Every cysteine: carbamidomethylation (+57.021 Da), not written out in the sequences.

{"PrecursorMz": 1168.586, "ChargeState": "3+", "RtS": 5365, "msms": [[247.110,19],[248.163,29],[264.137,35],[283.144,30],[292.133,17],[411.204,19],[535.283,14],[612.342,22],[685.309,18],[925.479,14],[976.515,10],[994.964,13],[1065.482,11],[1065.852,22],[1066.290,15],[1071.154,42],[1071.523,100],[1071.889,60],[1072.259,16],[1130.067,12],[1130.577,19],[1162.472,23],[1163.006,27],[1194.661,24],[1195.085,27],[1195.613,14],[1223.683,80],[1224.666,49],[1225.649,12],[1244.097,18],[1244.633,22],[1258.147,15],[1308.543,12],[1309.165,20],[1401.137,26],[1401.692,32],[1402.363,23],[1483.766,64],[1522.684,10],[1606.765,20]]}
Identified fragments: y2 +TK = 248.163 | y5 +TAD = 535.283 | y13 = 1223.683 | y13++ = 612.342 | y15 +PY = 1483.766 | y19++ = 925.479 | y22++ +YFV = 1130.067 | b2 +QY = 292.133 | b6-NH3 = 685.309 | a2 = 264.137 | internal PAN = 283.144 | internal PANQ = 411.204 | y22++ M+1 = 1130.577
Sequence: QYPANQGQEVEYFVAGTHPYPPGPGVALTADTK at M+1
Assignment confidence: very low

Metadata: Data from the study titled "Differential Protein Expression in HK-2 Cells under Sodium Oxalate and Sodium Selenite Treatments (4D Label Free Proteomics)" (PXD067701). The sample was sourced from Homo sapiens. Urea lysis, FASP trypsin digestion; nanoLC (EASY nLC 1200, 30 cm C18, 150 min gradient) on Q Exactive HF-X, data-dependent acquisition, HCD top 60. Experimental condition: strain: HK-2; material: cells; treatment: sodium oxalate. The digestion used trypsin. Spectra were acquired by HCD fragmentation.